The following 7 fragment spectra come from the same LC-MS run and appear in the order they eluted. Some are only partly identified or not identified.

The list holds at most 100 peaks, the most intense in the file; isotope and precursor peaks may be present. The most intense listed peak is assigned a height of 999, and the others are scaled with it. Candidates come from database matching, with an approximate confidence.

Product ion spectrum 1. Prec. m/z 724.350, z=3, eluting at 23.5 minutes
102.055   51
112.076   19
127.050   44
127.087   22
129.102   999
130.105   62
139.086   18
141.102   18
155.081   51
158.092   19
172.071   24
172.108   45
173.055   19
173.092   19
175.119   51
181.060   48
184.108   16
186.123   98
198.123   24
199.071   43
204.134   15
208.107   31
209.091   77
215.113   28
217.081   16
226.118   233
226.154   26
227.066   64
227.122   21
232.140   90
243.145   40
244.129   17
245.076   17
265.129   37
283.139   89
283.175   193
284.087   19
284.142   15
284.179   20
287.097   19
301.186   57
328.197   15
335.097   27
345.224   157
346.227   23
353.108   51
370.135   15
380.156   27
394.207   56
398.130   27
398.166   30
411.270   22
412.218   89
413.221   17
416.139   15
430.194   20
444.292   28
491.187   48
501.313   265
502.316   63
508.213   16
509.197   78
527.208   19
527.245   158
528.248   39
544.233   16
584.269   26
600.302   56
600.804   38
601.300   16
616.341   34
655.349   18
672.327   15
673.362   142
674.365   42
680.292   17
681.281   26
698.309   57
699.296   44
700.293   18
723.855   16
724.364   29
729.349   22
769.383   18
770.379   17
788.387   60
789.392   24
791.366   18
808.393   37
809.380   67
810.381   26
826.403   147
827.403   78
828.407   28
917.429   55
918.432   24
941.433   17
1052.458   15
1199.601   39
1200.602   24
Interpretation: unassigned

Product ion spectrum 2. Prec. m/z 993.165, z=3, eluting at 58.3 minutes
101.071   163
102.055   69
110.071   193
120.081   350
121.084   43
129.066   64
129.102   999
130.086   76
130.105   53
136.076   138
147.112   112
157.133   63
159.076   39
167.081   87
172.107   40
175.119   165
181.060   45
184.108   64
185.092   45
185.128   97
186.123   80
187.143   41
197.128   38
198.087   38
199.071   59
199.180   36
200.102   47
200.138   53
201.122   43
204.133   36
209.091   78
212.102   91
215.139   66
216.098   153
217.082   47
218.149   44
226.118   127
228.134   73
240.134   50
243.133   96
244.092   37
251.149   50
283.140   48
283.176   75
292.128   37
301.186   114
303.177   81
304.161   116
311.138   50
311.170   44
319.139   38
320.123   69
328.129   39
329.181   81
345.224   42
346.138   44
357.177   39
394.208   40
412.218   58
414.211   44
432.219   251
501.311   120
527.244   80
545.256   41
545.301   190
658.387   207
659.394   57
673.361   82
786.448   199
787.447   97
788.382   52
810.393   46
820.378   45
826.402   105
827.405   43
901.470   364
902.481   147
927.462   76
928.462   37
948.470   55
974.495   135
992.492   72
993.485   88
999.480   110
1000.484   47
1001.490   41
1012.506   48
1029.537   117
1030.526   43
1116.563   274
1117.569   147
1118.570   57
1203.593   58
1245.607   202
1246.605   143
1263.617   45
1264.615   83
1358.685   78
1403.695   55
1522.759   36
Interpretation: LASSEGFQKPSASLSQLESQN(deam)QLLQER picked at isotope +1 (favoured, 70%); LASSEGFQKPSASLSQ(deam)LESQN(deam)QLLQER (outside chance, 20%)
Either deamidation, or the instrument picked a heavier isotope.
Peak annotations (first sequence): 901.470 -> y7 | 120.081 -> immonium F | 1116.563 -> y9 | 432.219 -> y3 | 658.387 -> y5 | 1245.607 -> y10 | 786.448 -> y6 | 545.301 -> y4 | 175.119 -> y1 | 101.071 -> immonium Q | 1117.569 -> y9 13C | 902.481 -> y7 13C | 1246.605 -> y10 13C | 974.495 -> b19^2+ | 1029.537 -> y8 | 304.161 -> y2 | 185.128 -> b2 | 787.447 -> y6 13C | 1264.615 -> b24-NH3^2+ | 329.181 -> int(LSQ) | 527.244 -> b6-H2O | 1358.685 -> y11 | 102.055 -> immonium E | 157.133 -> a2 | 1203.593 -> b12 | 659.394 -> y5 13C | 1118.570 -> y9 13C2 | 948.470 -> b9 | 1403.695 -> b14 | 1012.506 -> y8-NH3 | 820.378 -> b8 | 414.211 -> y3-H2O | 311.170 -> int(LSQ-H2O) | 121.084 -> immonium F 13C | 545.256 -> b6 | 357.177 -> int(N(deam)QL)

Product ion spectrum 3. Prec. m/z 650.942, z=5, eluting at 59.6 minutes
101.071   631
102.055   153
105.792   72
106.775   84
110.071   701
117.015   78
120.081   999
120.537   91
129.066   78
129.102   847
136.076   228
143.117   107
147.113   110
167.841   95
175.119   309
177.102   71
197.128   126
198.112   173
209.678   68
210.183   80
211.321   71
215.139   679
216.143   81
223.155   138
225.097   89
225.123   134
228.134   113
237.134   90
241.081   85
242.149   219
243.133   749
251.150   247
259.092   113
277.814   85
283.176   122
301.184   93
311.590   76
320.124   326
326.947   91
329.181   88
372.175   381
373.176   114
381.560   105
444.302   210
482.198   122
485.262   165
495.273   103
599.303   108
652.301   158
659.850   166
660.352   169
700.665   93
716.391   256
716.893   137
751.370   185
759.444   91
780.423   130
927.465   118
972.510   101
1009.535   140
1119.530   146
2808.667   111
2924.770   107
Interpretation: IEELNTQVAVHSEQIQISK(glut)TEVTDLRR (uncertain, 40%); something else (uncertain, 60%)
Peak annotations: 243.133 -> b2 | 110.071 -> immonium H | 215.139 -> a2 | 101.071 -> immonium Q | 372.175 -> b3 | 175.119 -> y1 | 716.391 -> y11^2+ | 444.302 -> y3 | 660.352 -> y10^2+ 13C | 659.850 -> y10^2+ | 485.262 -> b4 | 102.055 -> immonium E | 716.893 -> y11^2+ 13C | 225.123 -> b2-H2O | 780.423 -> y12^2+ | 482.198 -> int(HSEQ) | 927.465 -> b8 | 373.176 -> b3 13C | 599.303 -> b5 | 495.273 -> y8^2+ | 972.510 -> y8-NH3 | 759.444 -> y6 | 329.181 -> int(LNT) | 216.143 -> a2 13C

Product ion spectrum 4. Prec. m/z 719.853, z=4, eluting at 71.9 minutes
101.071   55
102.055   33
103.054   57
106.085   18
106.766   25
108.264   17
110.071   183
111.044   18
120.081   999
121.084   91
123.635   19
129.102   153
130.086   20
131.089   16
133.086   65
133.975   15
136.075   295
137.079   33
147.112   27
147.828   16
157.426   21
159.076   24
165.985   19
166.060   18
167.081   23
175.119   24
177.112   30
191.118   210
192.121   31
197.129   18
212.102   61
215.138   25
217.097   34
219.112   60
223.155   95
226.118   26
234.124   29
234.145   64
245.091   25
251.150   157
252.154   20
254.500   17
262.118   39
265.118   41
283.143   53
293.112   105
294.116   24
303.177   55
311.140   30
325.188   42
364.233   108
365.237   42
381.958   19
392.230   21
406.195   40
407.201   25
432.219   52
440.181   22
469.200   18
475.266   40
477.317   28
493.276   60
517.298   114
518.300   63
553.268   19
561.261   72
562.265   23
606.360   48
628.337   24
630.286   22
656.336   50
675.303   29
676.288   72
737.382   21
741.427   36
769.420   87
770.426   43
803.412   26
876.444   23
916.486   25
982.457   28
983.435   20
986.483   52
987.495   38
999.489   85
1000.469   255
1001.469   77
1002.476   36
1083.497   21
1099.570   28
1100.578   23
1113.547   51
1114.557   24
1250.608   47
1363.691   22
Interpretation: FNKEQQNAFYEILHLPNLN(deam)EEQR picked at isotope +1 (uncertain, 55%); FNKEQQN(deam)AFYEILHLPNLN(deam)EEQR (outside chance, 15%); FNKEQ(deam)QNAFYEILHLPNLN(deam)EEQR (outside chance, 5%); something else (outside chance, 25%)
Peak annotations (first sequence): 120.081 -> immonium F | 136.075 -> immonium Y | 1000.469 -> y8 | 191.118 -> int(AF-CO) | 110.071 -> immonium H | 251.150 -> int(LH) | 364.233 -> int(ILH) | 293.112 -> int(YE) | 223.155 -> int(LH-CO) | 121.084 -> immonium F 13C | 1001.469 -> y8 13C | 676.288 -> y5 | 561.261 -> y4 | 212.102 -> int(PN) | 493.276 -> int(EILH) | 219.112 -> int(AF) | 101.071 -> immonium Q | 303.177 -> y2 | 283.143 -> int(FY-CO) | 432.219 -> y3 | 1113.547 -> y9 | 1250.608 -> y10 | 325.188 -> int(LPN) | 365.237 -> int(ILH) 13C | 265.118 -> int(YE-CO) | 406.195 -> int(YEI) | 262.118 -> b2 | 1002.476 -> y8 13C2 | 137.079 -> immonium Y 13C | 102.055 -> immonium E | 192.121 -> int(AF-CO) 13C | 311.140 -> int(FY) | 234.124 -> a2 | 982.457 -> y8-H2O | 477.317 -> int(ILHL) | 803.412 -> y13^2+ | 245.091 -> b2-NH3 | 175.119 -> y1 | 1114.557 -> y9 13C | 294.116 -> int(YE) 13C | 562.265 -> y4 13C | 440.181 -> int(FYE) | 630.286 -> b5-NH3 | 1363.691 -> y11 | 983.435 -> y8-NH3 | 252.154 -> int(LH) 13C | 553.268 -> int(FYEI)

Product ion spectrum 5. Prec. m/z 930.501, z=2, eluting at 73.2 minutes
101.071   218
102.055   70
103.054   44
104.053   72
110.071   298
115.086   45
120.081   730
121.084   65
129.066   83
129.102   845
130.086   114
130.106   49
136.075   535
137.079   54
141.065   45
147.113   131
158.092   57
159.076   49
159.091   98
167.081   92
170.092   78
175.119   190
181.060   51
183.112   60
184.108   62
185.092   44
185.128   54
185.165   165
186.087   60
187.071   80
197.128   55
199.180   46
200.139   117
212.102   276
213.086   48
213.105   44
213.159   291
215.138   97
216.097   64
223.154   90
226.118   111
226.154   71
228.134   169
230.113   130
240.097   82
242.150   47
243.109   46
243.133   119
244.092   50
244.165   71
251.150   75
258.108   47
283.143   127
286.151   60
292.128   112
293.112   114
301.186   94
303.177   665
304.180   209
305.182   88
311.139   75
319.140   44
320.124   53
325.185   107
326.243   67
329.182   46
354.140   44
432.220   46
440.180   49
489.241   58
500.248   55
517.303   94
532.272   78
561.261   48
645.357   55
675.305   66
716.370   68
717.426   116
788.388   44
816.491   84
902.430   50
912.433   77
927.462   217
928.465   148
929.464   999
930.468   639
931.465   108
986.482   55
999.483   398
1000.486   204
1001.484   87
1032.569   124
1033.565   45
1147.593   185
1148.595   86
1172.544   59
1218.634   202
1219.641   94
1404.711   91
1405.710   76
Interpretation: LVLEWADSEVTVQTLR picked at isotope +1 (secure, 99%)
Modified residues: none
Peak annotations: 213.159 -> b2 | 101.071 -> immonium Q | 1218.634 -> y11 | 175.119 -> y1 | 1147.593 -> y10 | 185.165 -> a2 | 1032.569 -> y9 | 717.426 -> y6 | 159.091 -> immonium W | 517.303 -> y4 | 1219.641 -> y11 13C | 1404.711 -> y12 | 1148.595 -> y10 13C | 816.491 -> y7 | 1405.710 -> y12 13C | 102.055 -> immonium E | 326.243 -> b3 | 158.092 -> y1-NH3 | 1033.565 -> y9 13C

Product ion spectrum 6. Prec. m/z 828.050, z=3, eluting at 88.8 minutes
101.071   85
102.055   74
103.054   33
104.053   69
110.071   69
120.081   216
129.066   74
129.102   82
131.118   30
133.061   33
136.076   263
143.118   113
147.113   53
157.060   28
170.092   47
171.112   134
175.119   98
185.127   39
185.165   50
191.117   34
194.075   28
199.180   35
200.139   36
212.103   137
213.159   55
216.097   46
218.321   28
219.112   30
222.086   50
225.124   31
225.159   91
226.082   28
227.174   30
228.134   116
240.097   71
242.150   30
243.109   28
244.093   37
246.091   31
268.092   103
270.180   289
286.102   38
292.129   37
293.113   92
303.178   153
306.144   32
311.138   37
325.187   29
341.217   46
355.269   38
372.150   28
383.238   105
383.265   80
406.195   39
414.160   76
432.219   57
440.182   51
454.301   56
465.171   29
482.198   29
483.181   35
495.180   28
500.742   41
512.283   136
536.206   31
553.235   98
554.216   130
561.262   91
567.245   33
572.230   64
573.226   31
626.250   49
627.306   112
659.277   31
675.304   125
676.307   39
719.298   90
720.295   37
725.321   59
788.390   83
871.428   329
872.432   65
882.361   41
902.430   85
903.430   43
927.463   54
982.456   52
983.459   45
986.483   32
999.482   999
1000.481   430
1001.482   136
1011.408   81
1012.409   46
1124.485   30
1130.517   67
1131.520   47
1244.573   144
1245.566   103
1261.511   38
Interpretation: EQ(deam)QNAFYEILNMPNLNEEQR picked at isotope +1 (probable, 85%); something else (outside chance, 15%)
Modified residues: deamidation on Q2
Peak annotations: 999.482 -> y8 | 1000.481 -> y8 13C | 136.076 -> immonium Y | 120.081 -> immonium F | 303.178 -> y2 | 1244.573 -> y10 | 212.103 -> int(PN) | 1001.482 -> y8 13C2 | 554.216 -> b5-H2O | 675.304 -> y5 | 228.134 -> int(LN) | 1245.566 -> y10 13C | 175.119 -> y1 | 293.113 -> int(YE) | 561.262 -> y4 | 719.298 -> b6 | 902.430 -> y7 | 101.071 -> immonium Q | 788.390 -> y6 | 1011.408 -> b8 | 102.055 -> a1 | 104.053 -> immonium M | 1130.517 -> y9 | 572.230 -> b5 | 432.219 -> y3 | 982.456 -> y8-NH3 | 440.182 -> int(FYE) | 1131.520 -> y9 13C | 1012.409 -> b8 13C | 341.217 -> int(ILN) | 216.097 -> int(NE-CO) | 983.459 -> y8-NH3 13C | 903.430 -> y7 13C | 882.361 -> b7 | 676.307 -> y5 13C | 406.195 -> int(YEI) | 311.138 -> int(FY) | 244.093 -> int(NE) | 720.295 -> b6 13C | 200.139 -> int(LN-CO) | 483.181 -> b4-H2O | 199.180 -> int(IL-CO) | 191.117 -> int(AF-CO) | 246.091 -> int(NM) | 227.174 -> int(IL) | 1124.485 -> b9 | 219.112 -> int(AF) | 325.187 -> int(PNL) | 243.109 -> int(QN) | 372.150 -> int(Q(deam)QN) | 226.082 -> int(NE-H2O)

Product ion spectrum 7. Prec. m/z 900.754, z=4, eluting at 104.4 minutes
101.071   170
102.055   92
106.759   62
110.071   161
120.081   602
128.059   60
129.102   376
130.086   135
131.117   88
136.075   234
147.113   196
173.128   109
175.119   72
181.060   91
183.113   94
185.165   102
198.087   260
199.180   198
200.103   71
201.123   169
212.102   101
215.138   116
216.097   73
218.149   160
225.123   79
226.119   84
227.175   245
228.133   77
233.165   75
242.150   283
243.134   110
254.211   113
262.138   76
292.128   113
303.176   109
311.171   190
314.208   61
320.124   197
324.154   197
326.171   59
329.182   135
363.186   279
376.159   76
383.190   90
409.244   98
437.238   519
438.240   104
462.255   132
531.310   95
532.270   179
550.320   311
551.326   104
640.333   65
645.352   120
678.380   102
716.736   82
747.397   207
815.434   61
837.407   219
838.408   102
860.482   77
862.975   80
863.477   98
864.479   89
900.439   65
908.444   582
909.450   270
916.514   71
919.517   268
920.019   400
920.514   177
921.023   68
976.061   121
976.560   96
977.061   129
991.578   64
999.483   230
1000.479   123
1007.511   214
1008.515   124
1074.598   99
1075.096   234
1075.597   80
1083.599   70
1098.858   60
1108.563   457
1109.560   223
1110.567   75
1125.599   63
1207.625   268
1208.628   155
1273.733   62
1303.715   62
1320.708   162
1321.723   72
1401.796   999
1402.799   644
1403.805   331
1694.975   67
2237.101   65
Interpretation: ILLFAAQASHHLVPPEIIQSLLVTVANNFVTDK picked at isotope +1 (secure, 98%)
Modified residues: none
Peak annotations: 1401.796 -> b13 | 1402.799 -> b13 13C | 120.081 -> immonium F | 908.444 -> y8 | 437.238 -> int(PPEI) | 1108.563 -> y10 | 920.019 -> b17^2+ 13C | 129.102 -> y1-H2O | 1403.805 -> b13 13C2 | 550.320 -> int(PPEII) | 242.150 -> int(IQ) | 363.186 -> y3 | 909.450 -> y8 13C | 919.517 -> b17^2+ | 1207.625 -> y11 | 198.087 -> int(QS-H2O) | 227.175 -> b2 | 1075.096 -> b20-NH3^2+ | 1109.560 -> y10 13C | 837.407 -> y7 | 1007.511 -> y9 | 199.180 -> a2 | 324.154 -> int(PPE) | 147.113 -> y1 | 311.171 -> int(IQS-H2O) | 920.514 -> b17^2+ 13C2 | 101.071 -> immonium Q | 201.123 -> int(SL) | 1320.708 -> y12 | 110.071 -> immonium H | 1208.628 -> y11 13C | 329.182 -> int(IQS) | 130.086 -> y1-NH3 | 462.255 -> y4 | 977.061 -> b18^2+ 13C2 | 1008.515 -> y9 13C | 976.061 -> b18^2+ | 215.138 -> int(EI-CO) | 243.134 -> int(EI) | 173.128 -> int(SL-CO) | 551.326 -> int(PPEII) 13C | 438.240 -> int(PPEI) 13C | 678.380 -> int(PPEIIQ) | 838.408 -> y7 13C | 1074.598 -> b20-H2O^2+ | 863.477 -> b16^2+ 13C | 976.560 -> b18^2+ 13C | 183.113 -> int(SL-H2O) | 102.055 -> immonium E | 862.975 -> b16^2+ | 1075.597 -> b20-NH3^2+ 13C | 225.123 -> int(EI-H2O) | 376.159 -> int(NNF) | 262.138 -> y2 | 1110.567 -> y10 13C2 | 216.097 -> int(QS) | 1321.723 -> y12 13C | 200.103 -> int(AQ) | 1083.599 -> b20^2+ | 921.023 -> b17^2+ 13C3 | 314.208 -> int(SLL)

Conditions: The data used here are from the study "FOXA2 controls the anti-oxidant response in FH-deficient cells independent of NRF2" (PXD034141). The sample was obtained from Mus musculus. The proteins were cleaved with trypsin. Peptides were fragmented with HCD and the spectra were recorded on Q Exactive HF.